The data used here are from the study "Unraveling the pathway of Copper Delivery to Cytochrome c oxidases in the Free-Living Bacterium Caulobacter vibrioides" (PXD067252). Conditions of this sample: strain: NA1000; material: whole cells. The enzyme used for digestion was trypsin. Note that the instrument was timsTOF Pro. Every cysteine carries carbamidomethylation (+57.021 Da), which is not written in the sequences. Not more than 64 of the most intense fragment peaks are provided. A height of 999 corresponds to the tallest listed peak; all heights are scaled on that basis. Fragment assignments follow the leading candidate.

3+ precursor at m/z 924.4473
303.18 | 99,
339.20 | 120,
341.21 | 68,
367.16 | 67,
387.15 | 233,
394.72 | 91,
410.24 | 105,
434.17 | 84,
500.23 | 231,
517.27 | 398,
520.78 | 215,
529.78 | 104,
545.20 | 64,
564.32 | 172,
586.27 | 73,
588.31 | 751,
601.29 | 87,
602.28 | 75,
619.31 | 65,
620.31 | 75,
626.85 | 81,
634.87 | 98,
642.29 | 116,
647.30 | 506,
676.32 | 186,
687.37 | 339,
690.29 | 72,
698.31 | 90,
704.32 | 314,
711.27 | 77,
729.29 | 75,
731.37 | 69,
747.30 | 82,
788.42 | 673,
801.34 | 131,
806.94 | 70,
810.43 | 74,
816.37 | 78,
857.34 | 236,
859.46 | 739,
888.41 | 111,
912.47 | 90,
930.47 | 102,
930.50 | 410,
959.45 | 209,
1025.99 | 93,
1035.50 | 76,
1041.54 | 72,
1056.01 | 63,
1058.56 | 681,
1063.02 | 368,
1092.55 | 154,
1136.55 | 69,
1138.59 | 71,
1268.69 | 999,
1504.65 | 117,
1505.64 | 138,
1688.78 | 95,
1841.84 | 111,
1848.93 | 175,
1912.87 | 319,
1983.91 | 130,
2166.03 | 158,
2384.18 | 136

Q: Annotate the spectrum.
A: y3 +GAR = 303.18; y5 +VD = 517.27; y6 +A = 588.31; y7 +V = 687.37; y8 +T = 788.42; y8^2 = 394.72; y9 +A = 859.46; y10 +A = 930.50; y11 +Q = 1058.56; y11^2 = 529.78; y13 +PI = 1268.69; y21^2 = 1063.02; y22^2 +F = 1136.55; b4 = 387.15; b5 +L = 500.23; b6 +F = 647.30; b7 +G = 704.32; b9 +PS = 888.41; b10 +A = 959.45; b17 = 1841.84; b18 +A = 1912.87; b19 +A = 1983.91; y11-NH3 = 1041.54; y11-H2O^2 = 520.78; y20-NH3^2 = 1025.99; b21-H2O = 2166.03; a6 = 619.31; int(QPI) = 339.20; int(PIQA) = 410.24; int(WDDQ) = 545.20

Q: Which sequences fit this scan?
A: AEGELFGPSAWDDQPIQAATVAVDGAR, very high, 99%

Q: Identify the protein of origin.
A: Inosine-uridine nucleoside N-ribohydrolase (CCNA_02698, A0A0H3CBA8), residues 283 to 309.

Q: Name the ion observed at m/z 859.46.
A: m/z 859.46 represents y9, namely the last 9 residues (ATVAVDGAR), charge 1+.

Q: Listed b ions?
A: b4, b5, b6, b7, b9, b10, b17, b18 and b19.

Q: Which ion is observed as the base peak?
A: m/z 1268.69 is y13: the last 13 residues (PIQAATVAVDGAR), charge 1+.